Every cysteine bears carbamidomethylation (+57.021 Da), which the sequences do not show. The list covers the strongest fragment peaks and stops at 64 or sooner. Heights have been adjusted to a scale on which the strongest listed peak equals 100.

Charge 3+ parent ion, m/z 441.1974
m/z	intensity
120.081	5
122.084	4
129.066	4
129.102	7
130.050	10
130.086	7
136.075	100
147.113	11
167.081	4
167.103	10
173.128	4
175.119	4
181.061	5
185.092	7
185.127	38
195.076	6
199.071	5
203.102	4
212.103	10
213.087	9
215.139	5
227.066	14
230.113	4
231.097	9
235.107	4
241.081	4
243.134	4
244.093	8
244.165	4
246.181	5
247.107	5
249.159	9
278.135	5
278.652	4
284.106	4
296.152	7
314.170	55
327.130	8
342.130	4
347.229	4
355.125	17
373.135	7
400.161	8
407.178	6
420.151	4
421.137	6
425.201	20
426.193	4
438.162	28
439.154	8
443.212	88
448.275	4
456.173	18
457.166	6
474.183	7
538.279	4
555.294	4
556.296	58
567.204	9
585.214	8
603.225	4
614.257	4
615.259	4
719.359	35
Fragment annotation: y1 185.127, y2 314.170, y3 443.212, y4 556.296, y4^2+ 278.652, y5 719.359, b3 373.135, b4 474.183, b5 603.225, y3-H2O 425.201, y4-H2O 538.279, b2-H2O 227.066, b3-H2O 355.125, b4-H2O 456.173, b5-H2O 585.214, internal TE-CO 203.102, internal QT-H2O 212.103, internal TE-H2O 213.087, internal LE-CO 215.139, internal QT 230.113, internal TE 231.097, internal LE 243.134, internal DQ 244.093, imm. Y 136.075
Candidates, best first:
#1 EDQTEYLEER(+10)	0.99
Modifications: a heavy SILAC label on R10 | Monoisotopic mass: 1320.5709 Da | Mass error: -0.4 ppm | Residues the ladder does not order: E1-Q3

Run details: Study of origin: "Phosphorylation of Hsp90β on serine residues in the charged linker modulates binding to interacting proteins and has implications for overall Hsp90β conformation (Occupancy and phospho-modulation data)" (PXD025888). The sample comes from Homo sapiens. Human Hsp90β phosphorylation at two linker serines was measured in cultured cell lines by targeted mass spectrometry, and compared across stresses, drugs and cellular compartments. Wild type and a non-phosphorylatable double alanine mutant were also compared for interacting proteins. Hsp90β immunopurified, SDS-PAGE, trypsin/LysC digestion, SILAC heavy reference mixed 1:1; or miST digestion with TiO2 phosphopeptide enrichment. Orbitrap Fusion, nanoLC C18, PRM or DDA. Run on Orbitrap Fusion.